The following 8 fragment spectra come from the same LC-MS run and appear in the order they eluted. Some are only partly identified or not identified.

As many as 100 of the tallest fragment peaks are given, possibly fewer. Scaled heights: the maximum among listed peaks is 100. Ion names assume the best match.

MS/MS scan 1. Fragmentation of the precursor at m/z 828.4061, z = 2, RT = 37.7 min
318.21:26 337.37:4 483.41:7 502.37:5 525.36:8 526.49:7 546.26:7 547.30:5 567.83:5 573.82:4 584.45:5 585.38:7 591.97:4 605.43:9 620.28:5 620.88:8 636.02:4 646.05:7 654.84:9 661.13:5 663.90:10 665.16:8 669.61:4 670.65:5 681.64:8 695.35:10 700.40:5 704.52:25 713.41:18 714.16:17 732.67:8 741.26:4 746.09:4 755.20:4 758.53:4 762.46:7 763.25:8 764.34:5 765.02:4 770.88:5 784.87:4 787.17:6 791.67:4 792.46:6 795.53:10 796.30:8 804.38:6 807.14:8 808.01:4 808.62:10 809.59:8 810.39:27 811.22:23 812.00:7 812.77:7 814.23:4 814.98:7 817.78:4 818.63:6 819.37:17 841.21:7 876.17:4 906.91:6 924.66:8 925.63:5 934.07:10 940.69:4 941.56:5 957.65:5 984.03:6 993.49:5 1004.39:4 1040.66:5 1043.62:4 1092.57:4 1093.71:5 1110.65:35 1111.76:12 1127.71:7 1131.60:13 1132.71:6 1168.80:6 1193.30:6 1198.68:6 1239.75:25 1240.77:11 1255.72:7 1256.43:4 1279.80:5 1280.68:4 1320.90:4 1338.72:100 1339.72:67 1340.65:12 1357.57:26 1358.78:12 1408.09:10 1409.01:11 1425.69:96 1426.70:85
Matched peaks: y_3 318.21; y_5 546.26; y_11 1131.60; y_13 1357.57; b_5 525.36; b_9 924.66; b_11 1110.65; b_12 1239.75; b_13 1338.72; b_14 1425.69; b_14(2+) 713.41; b_6-NH3 605.43; b_10-H2O 993.49; b_11-H2O 1092.57; b_9 M+1 925.63; b_11 M+1 1111.76; y_11 M+1 1132.71; b_12 M+1 1240.77; b_13 M+1 1339.72; b_14 M+1 1426.70
Putative peptide: AVKPEPTNSSVEVSPD
Chance of being right: 0.99

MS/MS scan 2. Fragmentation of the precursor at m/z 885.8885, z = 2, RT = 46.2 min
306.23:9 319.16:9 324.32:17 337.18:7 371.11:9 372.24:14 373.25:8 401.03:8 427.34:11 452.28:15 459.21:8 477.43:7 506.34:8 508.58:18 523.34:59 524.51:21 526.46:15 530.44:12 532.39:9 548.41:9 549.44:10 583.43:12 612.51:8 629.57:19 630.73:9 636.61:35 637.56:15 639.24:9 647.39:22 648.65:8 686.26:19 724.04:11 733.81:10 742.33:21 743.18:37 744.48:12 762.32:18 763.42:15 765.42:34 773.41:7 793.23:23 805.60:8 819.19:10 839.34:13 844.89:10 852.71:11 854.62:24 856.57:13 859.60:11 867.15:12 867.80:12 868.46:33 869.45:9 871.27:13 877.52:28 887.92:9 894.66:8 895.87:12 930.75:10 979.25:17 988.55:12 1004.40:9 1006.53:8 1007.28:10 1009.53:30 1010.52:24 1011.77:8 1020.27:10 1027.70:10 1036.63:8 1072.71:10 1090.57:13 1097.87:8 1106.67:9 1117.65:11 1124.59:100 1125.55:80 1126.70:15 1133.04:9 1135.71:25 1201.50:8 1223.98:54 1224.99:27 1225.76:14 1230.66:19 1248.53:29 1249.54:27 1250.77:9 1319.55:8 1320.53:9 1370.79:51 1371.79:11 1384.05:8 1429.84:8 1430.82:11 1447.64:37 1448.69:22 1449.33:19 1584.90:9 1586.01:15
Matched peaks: y_3 324.32; y_4 452.28; y_5 523.34; y_6 636.61; y_7 765.42; y_8 894.66; y_9 1009.53; y_10 1124.59; y_11 1223.98; y_11(2+) 612.51; y_12 1370.79; b_5 548.41; b_6 647.39; b_7 762.32; b_9 1006.53; b_10 1135.71; b_11 1248.53; b_12 1319.55; b_13 1447.64; b_14 1584.90; y_3-H2O 306.23; y_5-NH3 506.34; b_5-H2O 530.44; b_7-H2O 744.48; b_9-H2O 988.55; b_11-H2O 1230.66; b_13-H2O 1429.84; y_5 M+1 524.51; y_6 M+1 637.56; y_9 M+1 1010.52; y_10 M+1 1125.55; y_11 M+1 1224.99; b_11 M+1 1249.54; b_12 M+1 1320.53; y_12 M+1 1371.79; b_13 M+1 1448.69
Putative peptide: ASEIM(+15.99)VDDEELAQHPA
Chance of being right: 0.99

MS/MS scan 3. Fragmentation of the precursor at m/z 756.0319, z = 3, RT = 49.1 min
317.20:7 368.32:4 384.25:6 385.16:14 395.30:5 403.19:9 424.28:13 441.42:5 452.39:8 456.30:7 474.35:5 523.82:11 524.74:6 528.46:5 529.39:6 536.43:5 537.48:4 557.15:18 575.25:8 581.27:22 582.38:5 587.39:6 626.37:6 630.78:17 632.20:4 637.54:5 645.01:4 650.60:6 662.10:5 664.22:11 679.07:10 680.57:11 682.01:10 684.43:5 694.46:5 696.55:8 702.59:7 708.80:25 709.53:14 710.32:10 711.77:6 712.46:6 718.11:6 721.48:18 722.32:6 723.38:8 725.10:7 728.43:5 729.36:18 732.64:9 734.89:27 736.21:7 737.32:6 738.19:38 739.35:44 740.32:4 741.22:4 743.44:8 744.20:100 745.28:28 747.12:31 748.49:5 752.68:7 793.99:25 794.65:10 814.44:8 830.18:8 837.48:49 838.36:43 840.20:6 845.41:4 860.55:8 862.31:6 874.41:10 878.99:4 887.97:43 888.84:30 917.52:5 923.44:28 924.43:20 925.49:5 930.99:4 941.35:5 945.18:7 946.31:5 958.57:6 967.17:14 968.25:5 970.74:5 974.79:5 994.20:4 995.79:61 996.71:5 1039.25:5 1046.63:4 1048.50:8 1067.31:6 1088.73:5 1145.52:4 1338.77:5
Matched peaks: y_7 860.55; y_9 1046.63; y_10(2+) 581.27; y_12(2+) 680.57; y_13(2+) 708.80; y_14(2+) 744.20; y_15(2+) 793.99; y_16(2+) 837.48; y_17(2+) 887.97; y_18(2+) 923.44; y_19(2+) 967.17; y_20(2+) 995.79; y_20(3+) 664.22; b_16(2+) 747.12; b_4-H2O 403.19; b_6-H2O 575.25; b_16-H2O(2+) 738.19; y_9(2+) or y_15-H2O(3+) 523.82
Putative peptide: EM(+15.99)GSATSVAGVVN(+0.98)GESLEDIRK
Chance of being right: 0.98

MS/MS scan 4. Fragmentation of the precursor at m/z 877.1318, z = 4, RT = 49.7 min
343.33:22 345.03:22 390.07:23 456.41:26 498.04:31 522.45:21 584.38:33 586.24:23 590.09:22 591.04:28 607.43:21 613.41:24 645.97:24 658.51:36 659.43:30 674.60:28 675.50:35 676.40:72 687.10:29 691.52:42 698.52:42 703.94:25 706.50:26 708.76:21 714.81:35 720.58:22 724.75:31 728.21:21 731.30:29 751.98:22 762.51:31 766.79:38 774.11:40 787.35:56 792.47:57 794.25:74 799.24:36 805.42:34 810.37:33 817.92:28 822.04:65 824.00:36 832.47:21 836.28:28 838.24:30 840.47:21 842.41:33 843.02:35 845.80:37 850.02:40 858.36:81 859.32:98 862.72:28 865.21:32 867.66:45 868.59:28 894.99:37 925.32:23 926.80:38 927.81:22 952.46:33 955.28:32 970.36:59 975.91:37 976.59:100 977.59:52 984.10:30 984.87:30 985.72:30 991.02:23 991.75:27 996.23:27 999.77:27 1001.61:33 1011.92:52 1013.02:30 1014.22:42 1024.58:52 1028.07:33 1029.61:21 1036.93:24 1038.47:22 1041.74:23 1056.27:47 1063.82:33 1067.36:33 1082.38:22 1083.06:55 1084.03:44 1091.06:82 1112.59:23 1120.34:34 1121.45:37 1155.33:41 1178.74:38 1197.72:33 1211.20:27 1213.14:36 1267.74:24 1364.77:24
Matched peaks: y_8 976.59; y_10 1178.74; y_12 1364.77; y_19(2+) 1011.92; y_22(2+) 1155.33; b_8 952.46; b_11 1267.74; b_9 or y_29(3+) 1067.36; y_8 M+1 977.59
Putative peptide: FGTEELFKDEATDGGGDNKEGEDSSVIHYDDK with an M+1 precursor
Chance of being right: 0.30
Other possibilities: FGTEELFKDEATDGGGDN(+0.98)KEGEDSSVIHYDDK (0.30); other (0.40)
Deamidation and a 13C precursor both add about 1 Da.

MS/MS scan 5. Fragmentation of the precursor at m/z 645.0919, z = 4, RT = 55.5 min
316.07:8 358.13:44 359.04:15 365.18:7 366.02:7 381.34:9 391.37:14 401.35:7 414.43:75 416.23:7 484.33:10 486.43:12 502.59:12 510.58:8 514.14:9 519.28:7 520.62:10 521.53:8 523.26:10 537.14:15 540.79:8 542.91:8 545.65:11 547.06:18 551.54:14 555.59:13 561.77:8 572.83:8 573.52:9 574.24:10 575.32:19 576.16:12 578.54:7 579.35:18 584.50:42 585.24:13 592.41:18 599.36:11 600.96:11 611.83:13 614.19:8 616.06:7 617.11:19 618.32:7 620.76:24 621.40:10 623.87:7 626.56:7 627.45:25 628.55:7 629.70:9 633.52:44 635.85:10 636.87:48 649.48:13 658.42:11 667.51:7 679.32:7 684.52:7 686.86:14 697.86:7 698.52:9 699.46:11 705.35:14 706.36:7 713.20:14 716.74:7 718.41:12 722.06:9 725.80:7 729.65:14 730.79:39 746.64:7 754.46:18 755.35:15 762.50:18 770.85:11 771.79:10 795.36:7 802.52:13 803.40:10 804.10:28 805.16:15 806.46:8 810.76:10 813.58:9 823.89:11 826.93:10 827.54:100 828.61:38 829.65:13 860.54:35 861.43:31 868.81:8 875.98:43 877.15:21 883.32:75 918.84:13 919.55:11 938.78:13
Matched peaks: -
Putative peptide: unknown

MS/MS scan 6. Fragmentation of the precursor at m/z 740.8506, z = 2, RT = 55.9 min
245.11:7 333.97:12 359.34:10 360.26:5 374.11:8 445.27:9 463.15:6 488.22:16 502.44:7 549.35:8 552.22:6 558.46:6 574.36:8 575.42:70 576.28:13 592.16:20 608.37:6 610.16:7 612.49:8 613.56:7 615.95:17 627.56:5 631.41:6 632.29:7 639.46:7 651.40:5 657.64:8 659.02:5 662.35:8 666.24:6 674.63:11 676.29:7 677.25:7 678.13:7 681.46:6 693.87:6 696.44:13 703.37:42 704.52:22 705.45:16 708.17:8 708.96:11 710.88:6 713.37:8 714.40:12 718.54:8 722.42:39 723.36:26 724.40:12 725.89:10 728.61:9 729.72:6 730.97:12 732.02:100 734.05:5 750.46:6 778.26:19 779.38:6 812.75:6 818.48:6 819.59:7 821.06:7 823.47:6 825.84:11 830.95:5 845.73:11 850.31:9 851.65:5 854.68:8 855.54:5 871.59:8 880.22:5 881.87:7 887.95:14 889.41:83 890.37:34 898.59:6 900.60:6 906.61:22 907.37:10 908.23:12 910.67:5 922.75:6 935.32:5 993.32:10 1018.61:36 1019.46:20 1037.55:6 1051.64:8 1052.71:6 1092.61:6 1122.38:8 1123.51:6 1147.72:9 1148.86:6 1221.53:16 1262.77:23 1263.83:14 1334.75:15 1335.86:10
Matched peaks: y_3 359.34; y_4 488.22; y_5 575.42; y_6 703.37; y_7 889.41; y_8 1018.61; y_9 1147.72; y_10 1262.77; b_3 333.97; b_4 463.15; b_5 592.16; b_6 778.26; b_8 993.32; b_9 1122.38; b_10 1221.53; b_11 1334.75; y_7-H2O 871.59; b_4-H2O or y_7(2+) 445.27; parent-H2O(2+) 732.02; y_5 M+1 576.28; y_6 M+1 704.52; b_6 M+1 779.38; y_7 M+1 890.37; y_8 M+1 1019.46; b_9 M+1 1123.51; y_9 M+1 1148.86; y_10 M+1 1263.83; b_11 M+1 1335.86
Putative peptide: AFDEEWQSEVLK
Chance of being right: 0.99

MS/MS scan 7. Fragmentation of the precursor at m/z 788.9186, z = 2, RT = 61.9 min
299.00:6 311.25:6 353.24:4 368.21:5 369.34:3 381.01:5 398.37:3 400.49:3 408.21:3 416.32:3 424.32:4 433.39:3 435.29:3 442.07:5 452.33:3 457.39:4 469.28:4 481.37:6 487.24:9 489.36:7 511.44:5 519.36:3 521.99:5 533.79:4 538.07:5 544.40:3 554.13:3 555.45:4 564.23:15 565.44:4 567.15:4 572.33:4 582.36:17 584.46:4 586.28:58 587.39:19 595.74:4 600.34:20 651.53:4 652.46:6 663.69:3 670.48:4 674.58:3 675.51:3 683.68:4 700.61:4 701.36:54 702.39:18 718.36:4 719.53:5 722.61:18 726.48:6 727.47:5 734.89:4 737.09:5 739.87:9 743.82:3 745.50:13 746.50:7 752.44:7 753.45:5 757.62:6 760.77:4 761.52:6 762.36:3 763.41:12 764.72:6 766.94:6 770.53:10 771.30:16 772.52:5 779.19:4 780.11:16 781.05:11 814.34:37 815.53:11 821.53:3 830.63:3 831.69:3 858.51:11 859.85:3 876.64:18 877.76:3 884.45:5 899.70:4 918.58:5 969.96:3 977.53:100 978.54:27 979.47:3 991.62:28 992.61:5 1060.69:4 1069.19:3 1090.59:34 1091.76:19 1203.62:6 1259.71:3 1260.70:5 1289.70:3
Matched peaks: y_5 586.28; y_6 701.36; y_7 814.34; y_8 977.53; y_9 1090.59; y_10 1203.62; y_11 1260.70; b_6 487.24; b_7 600.34; b_8 763.41; b_10 991.62; b_13 1289.70; b_6-H2O 469.28; b_7-H2O 582.36; b_9-H2O 858.51; parent-H2O(2+) 780.11; y_5 M+1 587.39; y_6 M+1 702.39; y_7 M+1 815.53; y_8 M+1 978.54; b_10 M+1 992.61; y_9 M+1 1091.76
Putative peptide: ASSAGLIYIDPSNLR
Chance of being right: 0.99

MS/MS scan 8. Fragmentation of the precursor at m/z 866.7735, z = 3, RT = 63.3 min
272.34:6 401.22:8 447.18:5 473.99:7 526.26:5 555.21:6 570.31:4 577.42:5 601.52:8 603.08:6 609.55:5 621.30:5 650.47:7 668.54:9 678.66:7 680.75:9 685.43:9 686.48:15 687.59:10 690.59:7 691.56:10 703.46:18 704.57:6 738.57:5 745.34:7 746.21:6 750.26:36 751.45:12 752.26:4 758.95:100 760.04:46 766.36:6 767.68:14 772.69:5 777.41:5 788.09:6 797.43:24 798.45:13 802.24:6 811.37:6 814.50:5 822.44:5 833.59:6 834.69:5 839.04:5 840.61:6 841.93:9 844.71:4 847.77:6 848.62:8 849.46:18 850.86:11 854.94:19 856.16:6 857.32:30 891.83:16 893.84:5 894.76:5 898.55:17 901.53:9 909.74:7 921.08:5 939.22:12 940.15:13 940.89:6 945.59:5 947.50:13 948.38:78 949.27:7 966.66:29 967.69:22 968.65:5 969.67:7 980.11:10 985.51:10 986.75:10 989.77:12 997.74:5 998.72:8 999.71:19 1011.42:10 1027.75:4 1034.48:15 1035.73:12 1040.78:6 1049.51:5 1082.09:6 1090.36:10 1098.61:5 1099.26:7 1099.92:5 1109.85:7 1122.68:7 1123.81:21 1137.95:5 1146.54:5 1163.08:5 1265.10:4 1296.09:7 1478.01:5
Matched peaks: y_2 272.34; y_3 401.22; y_5 601.52; y_7 797.43; y_8 898.55; y_9 969.67; y_10 1098.61; y_18(2+) 948.38; y_19(2+) 998.72; b_7 703.46; b_15(2+) 750.26; b_22(2+) 1099.26; y_18-H2O(2+) 939.22; b_7-H2O 685.43; b_7-NH3 686.48; b_22-H2O(2+) 1090.36; y_16(2+) or b_17(2+) 850.86; b_7 M+1 704.57; y_7 M+1 798.45
Putative peptide: TNSAEVTPPVLSVM(+15.99)GEATPVSIEPR with an M+1 precursor
Chance of being right: 0.85
Other possibilities: TNSAEVTP(+15.99)PVLSVMGEATPVSIEPR with an M+1 precursor (0.10)
The fragments leave the site open.

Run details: In terms of species, the sample is from Homo sapiens. Digestion protease: trypsin. The peptide ions were fragmented by CID; the mass spectrometer was LTQ Orbitrap Velos. Fragment m/z values are accurate only to about 0.5.